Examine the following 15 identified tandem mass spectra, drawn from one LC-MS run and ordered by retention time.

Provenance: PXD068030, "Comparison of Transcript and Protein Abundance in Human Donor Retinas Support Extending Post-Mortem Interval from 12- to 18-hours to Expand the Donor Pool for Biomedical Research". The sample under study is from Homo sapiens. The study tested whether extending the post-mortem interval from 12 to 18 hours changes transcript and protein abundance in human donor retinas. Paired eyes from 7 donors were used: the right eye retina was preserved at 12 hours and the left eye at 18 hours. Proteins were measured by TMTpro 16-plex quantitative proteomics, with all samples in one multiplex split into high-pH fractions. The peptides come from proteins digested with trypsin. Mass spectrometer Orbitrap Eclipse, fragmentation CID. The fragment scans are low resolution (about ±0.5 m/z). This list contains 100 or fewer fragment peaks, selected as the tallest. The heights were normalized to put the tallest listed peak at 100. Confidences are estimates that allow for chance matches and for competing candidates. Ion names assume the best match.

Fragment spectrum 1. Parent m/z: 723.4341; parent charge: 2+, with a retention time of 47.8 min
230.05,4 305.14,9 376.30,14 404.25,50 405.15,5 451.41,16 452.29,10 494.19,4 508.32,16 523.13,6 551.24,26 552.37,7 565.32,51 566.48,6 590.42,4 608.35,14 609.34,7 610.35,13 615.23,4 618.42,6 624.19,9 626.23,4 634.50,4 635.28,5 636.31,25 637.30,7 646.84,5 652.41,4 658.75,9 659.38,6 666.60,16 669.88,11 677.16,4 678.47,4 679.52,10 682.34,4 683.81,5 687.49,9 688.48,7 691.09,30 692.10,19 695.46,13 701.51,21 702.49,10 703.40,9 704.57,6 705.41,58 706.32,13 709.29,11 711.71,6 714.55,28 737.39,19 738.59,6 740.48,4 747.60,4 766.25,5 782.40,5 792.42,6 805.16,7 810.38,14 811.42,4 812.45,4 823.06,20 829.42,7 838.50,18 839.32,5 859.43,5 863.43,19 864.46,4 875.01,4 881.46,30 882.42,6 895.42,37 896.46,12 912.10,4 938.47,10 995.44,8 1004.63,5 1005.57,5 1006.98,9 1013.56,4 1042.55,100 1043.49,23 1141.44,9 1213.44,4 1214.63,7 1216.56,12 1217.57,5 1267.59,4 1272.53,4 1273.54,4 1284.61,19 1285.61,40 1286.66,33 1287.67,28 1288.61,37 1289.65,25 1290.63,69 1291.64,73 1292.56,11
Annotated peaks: 376.30 -> a1, 404.25 -> b1, 405.15 -> b1 M+1, 451.41 -> y1, 508.32 -> y2, 551.24 -> b2, 552.37 -> b2 M+1, 565.32 -> y3, 566.48 -> y3 M+1, 590.42 -> b3-H2O, 608.35 -> b3, 609.34 -> b3 M+1, 636.31 -> y4, 637.30 -> y4 M+1, 709.29 -> b4, 714.55 -> precursor-H2O 2+, 737.39 -> y5, 782.40 -> a5, 792.42 -> b5-H2O, 810.38 -> b5, 811.42 -> b5 M+1, 838.50 -> y6, 839.32 -> y6 M+1, 863.43 -> b6-H2O, 864.46 -> b6-H2O M+1, 881.46 -> b6, 882.42 -> b6 M+1, 895.42 -> y7, 896.46 -> y7 M+1, 938.47 -> b7, 995.44 -> b8, 1042.55 -> y8, 1043.49 -> y8 M+1
Putative IDs: {"[+304.2071]-VFGTTAGGK[+304.2071]": 0.99}

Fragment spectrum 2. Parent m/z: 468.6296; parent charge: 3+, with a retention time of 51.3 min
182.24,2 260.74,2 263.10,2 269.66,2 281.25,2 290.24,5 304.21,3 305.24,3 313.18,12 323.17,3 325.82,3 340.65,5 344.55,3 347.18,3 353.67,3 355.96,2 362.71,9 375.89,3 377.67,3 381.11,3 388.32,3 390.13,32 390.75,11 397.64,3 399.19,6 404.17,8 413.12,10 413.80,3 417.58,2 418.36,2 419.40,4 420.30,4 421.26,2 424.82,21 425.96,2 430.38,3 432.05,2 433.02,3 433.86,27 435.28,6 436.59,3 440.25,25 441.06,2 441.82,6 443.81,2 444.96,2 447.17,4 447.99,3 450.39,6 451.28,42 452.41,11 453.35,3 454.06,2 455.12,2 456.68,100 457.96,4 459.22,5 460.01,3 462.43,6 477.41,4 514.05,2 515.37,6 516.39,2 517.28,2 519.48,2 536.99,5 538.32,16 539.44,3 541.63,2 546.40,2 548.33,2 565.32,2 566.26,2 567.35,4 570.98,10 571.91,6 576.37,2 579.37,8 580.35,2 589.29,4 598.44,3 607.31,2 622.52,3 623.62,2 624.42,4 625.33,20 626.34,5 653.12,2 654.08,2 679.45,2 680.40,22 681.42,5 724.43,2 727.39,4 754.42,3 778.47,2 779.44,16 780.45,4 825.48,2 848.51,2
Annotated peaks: 313.18 -> y3 2+, 362.71 -> y4 2+, 390.13 -> b4 2+, 424.82 -> b5-H2O 2+, 433.86 -> b5 2+, 440.25 -> a1, 451.28 -> y1, 452.41 -> y1 M+1, 538.32 -> y2, 539.44 -> y2 M+1, 567.35 -> b2, 607.31 -> y3-H2O, 625.33 -> y3, 626.34 -> y3 M+1, 680.40 -> b3, 681.42 -> b3 M+1, 724.43 -> y4, 779.44 -> b4, 780.45 -> b4 M+1
Putative IDs: {"[+304.2071]-YVIVSSK[+304.2071]": 0.98}

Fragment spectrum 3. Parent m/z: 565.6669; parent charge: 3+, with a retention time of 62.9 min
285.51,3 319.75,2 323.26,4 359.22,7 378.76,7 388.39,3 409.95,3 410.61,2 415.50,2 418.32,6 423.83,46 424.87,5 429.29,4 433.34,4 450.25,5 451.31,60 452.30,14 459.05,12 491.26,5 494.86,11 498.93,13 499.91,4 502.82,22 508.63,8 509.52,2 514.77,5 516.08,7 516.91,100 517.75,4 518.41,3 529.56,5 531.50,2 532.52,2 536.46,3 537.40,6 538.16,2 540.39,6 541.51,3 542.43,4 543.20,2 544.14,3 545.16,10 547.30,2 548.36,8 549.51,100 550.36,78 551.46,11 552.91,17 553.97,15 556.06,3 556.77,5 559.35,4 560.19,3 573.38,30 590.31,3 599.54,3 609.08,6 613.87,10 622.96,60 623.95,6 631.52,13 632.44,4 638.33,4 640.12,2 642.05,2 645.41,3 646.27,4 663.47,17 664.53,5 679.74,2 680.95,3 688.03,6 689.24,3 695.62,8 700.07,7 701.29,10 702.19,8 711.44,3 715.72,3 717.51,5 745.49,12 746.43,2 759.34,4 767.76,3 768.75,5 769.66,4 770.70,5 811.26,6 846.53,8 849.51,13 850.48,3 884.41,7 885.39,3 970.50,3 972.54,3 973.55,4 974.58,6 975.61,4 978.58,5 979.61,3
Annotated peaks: 423.83 -> b4 2+, 451.31 -> y1, 452.30 -> y1 M+1, 516.91 -> b5 2+, 550.36 -> y2, 551.46 -> y2 M+1, 573.38 -> b6 2+, 613.87 -> b7-H2O 2+, 622.96 -> b7 2+, 663.47 -> y3, 664.53 -> y3 M+1, 849.51 -> y4, 850.48 -> y4 M+1, 978.58 -> y5, 979.61 -> y5 M+1
Putative IDs: {"[+304.2071]-QHFEWLVK[+304.2071]": 0.99}

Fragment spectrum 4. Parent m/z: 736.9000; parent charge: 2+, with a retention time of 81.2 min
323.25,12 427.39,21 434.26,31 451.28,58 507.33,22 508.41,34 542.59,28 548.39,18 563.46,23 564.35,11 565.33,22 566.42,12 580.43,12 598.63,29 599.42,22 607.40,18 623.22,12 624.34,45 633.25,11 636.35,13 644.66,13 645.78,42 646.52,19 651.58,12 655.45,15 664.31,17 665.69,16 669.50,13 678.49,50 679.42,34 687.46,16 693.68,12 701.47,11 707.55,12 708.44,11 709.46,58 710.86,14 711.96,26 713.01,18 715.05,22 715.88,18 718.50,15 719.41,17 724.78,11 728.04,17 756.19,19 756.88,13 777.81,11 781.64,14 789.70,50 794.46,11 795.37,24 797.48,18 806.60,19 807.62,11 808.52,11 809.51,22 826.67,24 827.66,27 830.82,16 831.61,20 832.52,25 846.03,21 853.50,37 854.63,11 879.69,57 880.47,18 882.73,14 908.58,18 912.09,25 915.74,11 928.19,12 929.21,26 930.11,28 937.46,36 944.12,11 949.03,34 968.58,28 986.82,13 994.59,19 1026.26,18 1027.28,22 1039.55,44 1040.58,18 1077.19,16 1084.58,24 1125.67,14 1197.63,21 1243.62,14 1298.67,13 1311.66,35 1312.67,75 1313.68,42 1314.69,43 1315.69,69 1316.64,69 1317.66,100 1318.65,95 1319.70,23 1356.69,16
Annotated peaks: 434.26 -> b1, 565.33 -> b2, 664.31 -> y5, 678.49 -> b3, 728.04 -> precursor-H2O 2+, 795.37 -> y6, 809.51 -> b4, 908.58 -> y7, 937.46 -> b5, 1039.55 -> y8, 1040.58 -> y8 M+1, 1084.58 -> b6, 1197.63 -> b7, 1298.67 -> b8
Putative IDs: {"[+304.2071]-EMIMQFITR": 0.90}

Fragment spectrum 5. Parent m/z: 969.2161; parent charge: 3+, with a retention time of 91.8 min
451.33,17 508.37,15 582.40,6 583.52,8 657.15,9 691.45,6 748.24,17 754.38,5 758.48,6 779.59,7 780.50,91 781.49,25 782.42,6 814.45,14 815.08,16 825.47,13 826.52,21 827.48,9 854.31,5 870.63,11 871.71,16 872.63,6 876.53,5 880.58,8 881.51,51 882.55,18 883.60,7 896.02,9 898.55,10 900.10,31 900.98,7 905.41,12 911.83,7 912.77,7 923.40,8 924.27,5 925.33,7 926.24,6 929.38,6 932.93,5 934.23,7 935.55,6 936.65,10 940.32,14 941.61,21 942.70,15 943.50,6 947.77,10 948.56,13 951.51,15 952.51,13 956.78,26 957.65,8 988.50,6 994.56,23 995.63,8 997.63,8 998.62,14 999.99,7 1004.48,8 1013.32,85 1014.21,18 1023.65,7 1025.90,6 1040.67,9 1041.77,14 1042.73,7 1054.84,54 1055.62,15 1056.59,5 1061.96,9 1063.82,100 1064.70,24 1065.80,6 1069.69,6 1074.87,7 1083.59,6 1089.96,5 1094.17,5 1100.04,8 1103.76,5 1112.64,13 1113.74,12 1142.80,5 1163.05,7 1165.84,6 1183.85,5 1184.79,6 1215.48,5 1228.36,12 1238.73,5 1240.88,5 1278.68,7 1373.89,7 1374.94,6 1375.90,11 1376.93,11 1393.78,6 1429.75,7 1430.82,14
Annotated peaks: 451.33 -> y1, 582.40 -> y2, 583.52 -> b8 2+, 657.15 -> b9 2+, 780.50 -> y4, 781.49 -> y4 M+1, 814.45 -> b12 2+, 826.52 -> b5, 827.48 -> b5 M+1, 871.71 -> b13 2+, 881.51 -> y5, 882.55 -> y5 M+1, 900.10 -> b14 2+, 947.77 -> b15-H2O 2+, 956.78 -> b15 2+, 994.56 -> y6, 995.63 -> y6 M+1, 1013.32 -> b16 2+, 1040.67 -> y16 2+, 1054.84 -> b17-H2O 2+, 1063.82 -> b17 2+, 1228.36 -> b20 2+, 1278.68 -> y9, 1393.78 -> y10
Putative IDs: {"[+304.2071]-GITLHPELFSIDNGLLTPTMK[+304.2071]": 0.99}

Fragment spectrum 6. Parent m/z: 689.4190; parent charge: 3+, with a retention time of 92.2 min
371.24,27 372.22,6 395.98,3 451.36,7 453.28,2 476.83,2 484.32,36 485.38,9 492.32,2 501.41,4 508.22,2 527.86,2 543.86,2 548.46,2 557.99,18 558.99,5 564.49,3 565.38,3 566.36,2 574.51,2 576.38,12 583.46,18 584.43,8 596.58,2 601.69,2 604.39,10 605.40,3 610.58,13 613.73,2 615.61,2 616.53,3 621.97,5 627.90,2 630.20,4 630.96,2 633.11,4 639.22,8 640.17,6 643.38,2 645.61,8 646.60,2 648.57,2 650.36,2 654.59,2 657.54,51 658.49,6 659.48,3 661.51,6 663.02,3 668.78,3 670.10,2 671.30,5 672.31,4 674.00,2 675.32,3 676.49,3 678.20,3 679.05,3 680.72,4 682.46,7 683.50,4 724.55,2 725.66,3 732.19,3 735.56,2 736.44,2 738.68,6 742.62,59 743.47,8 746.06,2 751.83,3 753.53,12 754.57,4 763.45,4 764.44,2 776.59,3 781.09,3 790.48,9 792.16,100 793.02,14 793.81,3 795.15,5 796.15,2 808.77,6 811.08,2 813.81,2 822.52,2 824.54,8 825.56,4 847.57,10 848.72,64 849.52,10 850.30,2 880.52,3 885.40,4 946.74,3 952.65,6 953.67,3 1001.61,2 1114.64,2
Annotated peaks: 371.24 -> y3, 372.22 -> y3 M+1, 476.83 -> y9 2+, 484.32 -> y4, 485.38 -> y4 M+1, 557.99 -> b8 2+, 565.38 -> y5-H2O, 576.38 -> a3, 583.46 -> y5, 584.43 -> y5 M+1, 604.39 -> b3, 605.40 -> b3 M+1, 610.58 -> y12 2+, 657.54 -> b10 2+, 682.46 -> y6, 742.62 -> b12 2+, 753.53 -> y7, 754.57 -> y7 M+1, 790.48 -> b4, 792.16 -> b13 2+, 824.54 -> y8, 825.56 -> y8 M+1, 847.57 -> b5, 848.72 -> b14 2+, 952.65 -> y9, 953.67 -> y9 M+1, 1001.61 -> b7, 1114.64 -> b8
Putative IDs: {"[+304.2071]-SLVWGPGLQAAVVLPVR": 0.99}

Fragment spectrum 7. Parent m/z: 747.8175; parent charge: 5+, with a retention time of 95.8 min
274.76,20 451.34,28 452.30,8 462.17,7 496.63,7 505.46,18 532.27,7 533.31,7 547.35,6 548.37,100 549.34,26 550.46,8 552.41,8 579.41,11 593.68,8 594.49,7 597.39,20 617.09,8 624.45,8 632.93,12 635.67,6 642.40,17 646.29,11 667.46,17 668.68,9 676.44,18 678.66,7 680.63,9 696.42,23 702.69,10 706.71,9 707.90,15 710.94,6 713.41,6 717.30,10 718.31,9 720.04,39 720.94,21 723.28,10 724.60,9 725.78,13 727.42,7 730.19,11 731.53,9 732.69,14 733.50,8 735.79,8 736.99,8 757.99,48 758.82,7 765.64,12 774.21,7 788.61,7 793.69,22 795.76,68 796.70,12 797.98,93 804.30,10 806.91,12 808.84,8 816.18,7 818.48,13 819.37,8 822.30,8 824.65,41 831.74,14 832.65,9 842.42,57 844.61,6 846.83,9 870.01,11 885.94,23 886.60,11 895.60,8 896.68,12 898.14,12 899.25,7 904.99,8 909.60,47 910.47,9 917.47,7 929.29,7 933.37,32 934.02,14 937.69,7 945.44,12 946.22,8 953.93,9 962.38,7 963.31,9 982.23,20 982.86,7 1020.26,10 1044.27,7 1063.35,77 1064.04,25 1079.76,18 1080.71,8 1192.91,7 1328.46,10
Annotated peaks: 274.76 -> y2 2+, 451.34 -> y1, 452.30 -> y1 M+1, 548.37 -> y2, 549.34 -> y2 M+1, 597.39 -> y8 2+, 632.93 -> y9 2+, 676.44 -> y10 2+, 724.60 -> b9 2+, 824.65 -> b11 2+ or y13 2+, 1044.27 -> b14 2+, 1079.76 -> b15 2+ or a5, 1328.46 -> b20 2+
Putative IDs: {"[+304.2071]-SGEK[+304.2071]PLLGGSLM[+15.9949]EYAILSAIAAM[+15.9949]NEPK[+304.2071]": 0.99}

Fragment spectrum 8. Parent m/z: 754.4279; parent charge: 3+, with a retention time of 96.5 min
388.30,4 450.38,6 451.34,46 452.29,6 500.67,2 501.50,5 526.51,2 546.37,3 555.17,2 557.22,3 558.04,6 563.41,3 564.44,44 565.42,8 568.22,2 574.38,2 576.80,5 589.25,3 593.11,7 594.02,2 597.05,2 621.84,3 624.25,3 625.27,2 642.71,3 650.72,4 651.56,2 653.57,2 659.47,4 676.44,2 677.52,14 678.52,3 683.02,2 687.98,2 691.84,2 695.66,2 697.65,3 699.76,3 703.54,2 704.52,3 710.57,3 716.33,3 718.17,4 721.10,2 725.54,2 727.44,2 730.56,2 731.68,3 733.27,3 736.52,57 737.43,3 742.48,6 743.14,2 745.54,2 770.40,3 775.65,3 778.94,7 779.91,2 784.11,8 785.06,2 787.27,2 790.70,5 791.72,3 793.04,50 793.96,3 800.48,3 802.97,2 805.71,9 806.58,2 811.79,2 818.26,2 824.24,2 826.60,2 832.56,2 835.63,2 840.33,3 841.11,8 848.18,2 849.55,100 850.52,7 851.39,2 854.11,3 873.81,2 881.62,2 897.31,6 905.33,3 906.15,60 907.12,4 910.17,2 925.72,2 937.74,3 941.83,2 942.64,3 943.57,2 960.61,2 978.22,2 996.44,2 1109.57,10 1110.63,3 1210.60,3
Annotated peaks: 451.34 -> y1, 452.29 -> y1 M+1, 564.44 -> y2, 565.42 -> y2 M+1, 659.47 -> y3-H2O, 677.52 -> y3, 678.52 -> y3 M+1, 736.52 -> b10 2+, 790.70 -> y4, 791.72 -> y4 M+1, 793.04 -> b11 2+, 849.55 -> b12 2+, 906.15 -> b13 2+, 996.44 -> b6, 1109.57 -> b7, 1110.63 -> b7 M+1, 1210.60 -> b8
Putative IDs: {"[+304.2071]-LSDFNDITNM[+15.9949]LLLK[+304.2071]": 0.99}

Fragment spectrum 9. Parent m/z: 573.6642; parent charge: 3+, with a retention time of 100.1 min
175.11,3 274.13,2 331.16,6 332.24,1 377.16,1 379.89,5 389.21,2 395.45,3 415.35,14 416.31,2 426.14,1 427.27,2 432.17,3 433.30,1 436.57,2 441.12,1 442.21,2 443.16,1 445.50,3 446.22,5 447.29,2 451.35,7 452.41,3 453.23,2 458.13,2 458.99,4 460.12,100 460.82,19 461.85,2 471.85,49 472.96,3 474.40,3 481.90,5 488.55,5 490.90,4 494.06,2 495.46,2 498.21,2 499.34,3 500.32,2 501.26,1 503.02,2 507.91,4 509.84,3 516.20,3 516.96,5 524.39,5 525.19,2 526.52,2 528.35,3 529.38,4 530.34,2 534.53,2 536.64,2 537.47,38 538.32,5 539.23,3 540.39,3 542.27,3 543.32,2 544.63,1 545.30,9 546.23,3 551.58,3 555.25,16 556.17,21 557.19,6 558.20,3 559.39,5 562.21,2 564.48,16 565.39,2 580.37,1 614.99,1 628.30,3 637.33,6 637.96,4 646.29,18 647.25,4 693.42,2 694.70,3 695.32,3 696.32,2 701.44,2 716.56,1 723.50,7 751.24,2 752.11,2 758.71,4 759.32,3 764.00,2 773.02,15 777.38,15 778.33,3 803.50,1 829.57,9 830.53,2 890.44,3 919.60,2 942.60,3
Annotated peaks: 175.11 -> y1, 331.16 -> y3, 415.35 -> b6 2+, 446.22 -> y4, 471.85 -> b7 2+, 509.84 -> y10 2+, 537.47 -> b8 2+, 646.29 -> y6, 647.25 -> y6 M+1, 773.02 -> b13 2+, 777.38 -> y7, 778.33 -> y7 M+1, 829.57 -> b6, 830.53 -> b6 M+1, 890.44 -> y8, 942.60 -> b7
Putative IDs: {"[+304.2071]-LGLLGALMAEDGVR": 0.99}

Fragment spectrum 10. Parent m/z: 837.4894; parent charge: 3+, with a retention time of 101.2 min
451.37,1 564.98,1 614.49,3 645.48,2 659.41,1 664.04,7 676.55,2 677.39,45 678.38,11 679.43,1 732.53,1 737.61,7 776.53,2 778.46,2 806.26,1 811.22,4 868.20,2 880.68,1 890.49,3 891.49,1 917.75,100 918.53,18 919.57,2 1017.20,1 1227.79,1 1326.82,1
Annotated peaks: 451.37 -> y1, 614.49 -> b9 2+, 645.48 -> b3, 664.04 -> b10 2+, 677.39 -> y3, 678.38 -> y3 M+1, 732.53 -> b4, 737.61 -> b11 2+, 776.53 -> y4, 811.22 -> b12 2+, 868.20 -> b13 2+, 890.49 -> y5, 891.49 -> y5 M+1, 917.75 -> b14 2+, 1227.79 -> b9, 1326.82 -> b10
Putative IDs: {"[+304.2071]-NLISPELGVVFFNVPEK[+304.2071]": 0.99}

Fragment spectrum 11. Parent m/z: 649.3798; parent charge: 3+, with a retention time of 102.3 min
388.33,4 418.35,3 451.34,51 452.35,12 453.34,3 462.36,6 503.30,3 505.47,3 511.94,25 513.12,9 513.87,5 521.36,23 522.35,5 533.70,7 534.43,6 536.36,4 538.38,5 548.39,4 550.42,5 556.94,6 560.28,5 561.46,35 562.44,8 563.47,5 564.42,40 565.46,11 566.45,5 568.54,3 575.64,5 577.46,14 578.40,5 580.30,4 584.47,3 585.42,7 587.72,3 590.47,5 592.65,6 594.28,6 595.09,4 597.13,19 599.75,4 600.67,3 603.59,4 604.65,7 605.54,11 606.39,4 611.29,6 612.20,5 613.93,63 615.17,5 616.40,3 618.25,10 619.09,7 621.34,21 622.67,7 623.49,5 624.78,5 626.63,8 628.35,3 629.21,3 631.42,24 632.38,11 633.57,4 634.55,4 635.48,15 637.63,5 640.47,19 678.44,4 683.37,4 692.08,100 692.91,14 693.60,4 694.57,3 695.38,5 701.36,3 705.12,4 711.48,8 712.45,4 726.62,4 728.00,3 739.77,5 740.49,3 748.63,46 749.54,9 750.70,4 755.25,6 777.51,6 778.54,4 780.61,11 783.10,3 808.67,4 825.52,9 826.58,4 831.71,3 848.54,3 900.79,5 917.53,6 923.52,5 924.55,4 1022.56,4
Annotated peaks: 451.34 -> y1, 452.35 -> y1 M+1, 511.94 -> b6 2+, 561.46 -> b7 2+, 564.42 -> y2, 565.46 -> y2 M+1, 618.25 -> b8 2+, 692.08 -> b9 2+, 711.48 -> y3, 712.45 -> y3 M+1, 748.63 -> b10 2+, 825.52 -> y4, 826.58 -> y4 M+1, 923.52 -> b5, 1022.56 -> b6
Putative IDs: {"[+304.2071]-NDFLEVVNFLK[+304.2071]": 0.99}

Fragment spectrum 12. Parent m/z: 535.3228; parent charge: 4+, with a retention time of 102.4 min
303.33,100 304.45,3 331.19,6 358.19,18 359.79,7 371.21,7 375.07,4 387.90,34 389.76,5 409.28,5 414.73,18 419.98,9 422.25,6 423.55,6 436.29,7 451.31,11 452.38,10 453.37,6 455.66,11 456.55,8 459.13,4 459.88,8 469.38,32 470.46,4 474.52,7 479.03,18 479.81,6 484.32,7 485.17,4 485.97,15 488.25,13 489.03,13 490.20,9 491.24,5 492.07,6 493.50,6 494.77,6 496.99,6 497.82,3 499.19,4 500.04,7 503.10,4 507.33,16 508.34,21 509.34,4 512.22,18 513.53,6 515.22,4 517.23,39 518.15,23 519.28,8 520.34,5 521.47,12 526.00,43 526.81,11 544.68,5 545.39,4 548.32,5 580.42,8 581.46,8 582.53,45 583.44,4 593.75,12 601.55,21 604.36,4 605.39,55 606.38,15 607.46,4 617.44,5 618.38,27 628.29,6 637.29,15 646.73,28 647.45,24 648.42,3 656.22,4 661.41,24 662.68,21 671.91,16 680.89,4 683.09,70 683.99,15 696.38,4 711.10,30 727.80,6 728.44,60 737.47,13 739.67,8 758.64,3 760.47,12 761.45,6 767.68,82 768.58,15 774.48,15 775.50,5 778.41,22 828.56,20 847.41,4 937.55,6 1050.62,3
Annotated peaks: 303.33 -> y3 2+, 387.90 -> b4 2+, 451.31 -> y1, 469.38 -> b5 2+, 488.25 -> y6 2+, 508.34 -> y2, 509.34 -> y2 M+1, 526.00 -> b6 2+, 548.32 -> b2, 582.53 -> b7 2+, 601.55 -> y8 2+, 605.39 -> y3, 606.38 -> y3 M+1, 646.73 -> b8 2+, 661.41 -> b3, 683.09 -> y9 2+, 711.10 -> b9 2+, 739.67 -> y10 2+, 767.68 -> b10 2+, 774.48 -> b4, 775.50 -> b4 M+1, 828.56 -> y5-H2O, 937.55 -> b5, 1050.62 -> b6
Putative IDs: {"[+304.2071]-DQLIYLLEQLPGK[+304.2071]": 0.99}

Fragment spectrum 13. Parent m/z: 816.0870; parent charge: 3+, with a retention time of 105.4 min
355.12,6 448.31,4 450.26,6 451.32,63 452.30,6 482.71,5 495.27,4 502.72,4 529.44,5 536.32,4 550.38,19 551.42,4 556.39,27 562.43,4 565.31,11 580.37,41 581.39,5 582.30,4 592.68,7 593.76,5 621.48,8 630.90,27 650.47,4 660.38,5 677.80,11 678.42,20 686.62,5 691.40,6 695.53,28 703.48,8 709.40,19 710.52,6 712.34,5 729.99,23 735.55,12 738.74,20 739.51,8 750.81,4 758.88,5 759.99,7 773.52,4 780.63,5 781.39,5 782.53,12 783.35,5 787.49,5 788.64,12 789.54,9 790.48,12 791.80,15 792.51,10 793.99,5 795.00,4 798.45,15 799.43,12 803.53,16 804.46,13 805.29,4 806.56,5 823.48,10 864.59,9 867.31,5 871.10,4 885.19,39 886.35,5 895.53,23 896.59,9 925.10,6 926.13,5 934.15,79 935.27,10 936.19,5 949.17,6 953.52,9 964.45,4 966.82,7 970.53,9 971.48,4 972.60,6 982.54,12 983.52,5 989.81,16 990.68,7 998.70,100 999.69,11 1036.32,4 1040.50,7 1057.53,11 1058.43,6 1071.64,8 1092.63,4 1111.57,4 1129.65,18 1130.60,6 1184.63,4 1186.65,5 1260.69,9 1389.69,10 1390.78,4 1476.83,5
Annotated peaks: 451.32 -> y1, 452.30 -> y1 M+1, 556.39 -> b7-H2O 2+, 562.43 -> y2-H2O, 565.31 -> b7 2+ or b2-NH3, 580.37 -> y2, 581.39 -> y2 M+1, 630.90 -> b8 2+, 691.40 -> y3-H2O, 695.53 -> b9 2+, 709.40 -> y3, 710.52 -> y3 M+1, 729.99 -> b10-H2O 2+, 738.74 -> b10 2+, 782.53 -> b4, 783.35 -> b4 M+1, 803.53 -> b11-H2O 2+, 823.48 -> y4, 895.53 -> b5, 896.59 -> b5 M+1, 934.15 -> b13 2+, 953.52 -> y5-NH3, 970.53 -> y5, 971.48 -> y5 M+1, 982.54 -> b6, 983.52 -> b6 M+1, 998.70 -> b14 2+, 1040.50 -> y6-NH3, 1057.53 -> y6, 1058.43 -> y6 M+1, 1111.57 -> b7-H2O, 1129.65 -> b7, 1130.60 -> b7 M+1, 1186.65 -> y7, 1260.69 -> b8, 1389.69 -> b9, 1390.78 -> b9 M+1, 1476.83 -> b10
Putative IDs: {"[+304.2071]-YNSLLSFMESFNEEK[+304.2071]": 0.99}

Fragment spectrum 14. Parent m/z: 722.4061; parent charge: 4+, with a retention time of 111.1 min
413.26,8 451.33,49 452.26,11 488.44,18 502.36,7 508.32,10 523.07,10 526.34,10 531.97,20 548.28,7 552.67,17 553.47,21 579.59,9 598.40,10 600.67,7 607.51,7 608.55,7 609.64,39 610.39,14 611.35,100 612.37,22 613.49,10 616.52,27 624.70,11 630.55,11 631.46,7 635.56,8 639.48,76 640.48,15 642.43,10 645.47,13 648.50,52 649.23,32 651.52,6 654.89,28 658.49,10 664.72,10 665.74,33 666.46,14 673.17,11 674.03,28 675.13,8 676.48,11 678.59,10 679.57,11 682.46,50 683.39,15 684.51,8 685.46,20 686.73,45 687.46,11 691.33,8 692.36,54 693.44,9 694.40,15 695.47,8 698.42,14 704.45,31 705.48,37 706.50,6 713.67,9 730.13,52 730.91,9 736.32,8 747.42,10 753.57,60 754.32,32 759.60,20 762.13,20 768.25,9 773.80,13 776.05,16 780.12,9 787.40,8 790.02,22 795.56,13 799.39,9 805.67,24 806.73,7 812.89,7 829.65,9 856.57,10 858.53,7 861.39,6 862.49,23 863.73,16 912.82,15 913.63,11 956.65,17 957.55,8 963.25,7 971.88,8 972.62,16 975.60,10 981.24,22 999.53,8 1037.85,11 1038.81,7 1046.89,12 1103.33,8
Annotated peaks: 451.33 -> y1, 452.26 -> y1 M+1, 611.35 -> y2, 612.37 -> y2 M+1, 682.46 -> y3, 683.39 -> y3 M+1, 705.48 -> y10 2+, 747.42 -> b4, 762.13 -> y11 2+, 790.02 -> b12 2+, 795.56 -> y4, 805.67 -> y12 2+, 862.49 -> b5, 956.65 -> y15 2+, 975.60 -> b6, 1103.33 -> b18 2+
Putative IDs: {"[+304.2071]-LESLDISNTSITDITALLAC[+57.0215]K[+304.2071]": 0.99}

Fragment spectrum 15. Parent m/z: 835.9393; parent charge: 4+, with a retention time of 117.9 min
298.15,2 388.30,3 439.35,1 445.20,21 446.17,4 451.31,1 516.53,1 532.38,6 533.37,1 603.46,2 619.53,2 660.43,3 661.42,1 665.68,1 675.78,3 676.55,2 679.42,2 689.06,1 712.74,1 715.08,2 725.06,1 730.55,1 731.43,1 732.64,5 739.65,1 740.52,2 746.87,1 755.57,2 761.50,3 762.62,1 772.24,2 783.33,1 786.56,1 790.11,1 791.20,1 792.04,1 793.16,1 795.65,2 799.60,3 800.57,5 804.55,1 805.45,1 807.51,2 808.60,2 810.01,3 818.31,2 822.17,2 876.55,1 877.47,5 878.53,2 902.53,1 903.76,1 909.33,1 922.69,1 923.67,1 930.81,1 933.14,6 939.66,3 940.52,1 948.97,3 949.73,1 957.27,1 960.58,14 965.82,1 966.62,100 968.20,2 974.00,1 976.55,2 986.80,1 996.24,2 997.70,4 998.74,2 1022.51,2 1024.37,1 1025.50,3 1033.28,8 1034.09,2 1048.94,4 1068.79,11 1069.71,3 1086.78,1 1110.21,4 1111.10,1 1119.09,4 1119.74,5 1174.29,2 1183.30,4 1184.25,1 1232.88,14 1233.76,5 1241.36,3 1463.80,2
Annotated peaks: 445.20 -> y4, 446.17 -> y4 M+1, 795.65 -> y12 2+, 877.47 -> y5, 878.53 -> y5 M+1, 933.14 -> b12 2+, 939.66 -> y14 2+, 966.62 -> b19 3+, 997.70 -> b13 2+, 1033.28 -> b14 2+, 1068.79 -> b15 2+, 1110.21 -> b16-H2O 2+, 1119.09 -> b16 2+, 1183.30 -> b17 2+, 1232.88 -> b18 2+
Putative IDs: {"[+304.2071]-QFVQWDELLC[+57.0215]QLEAATQVK[+304.2071]PAEE": 0.90}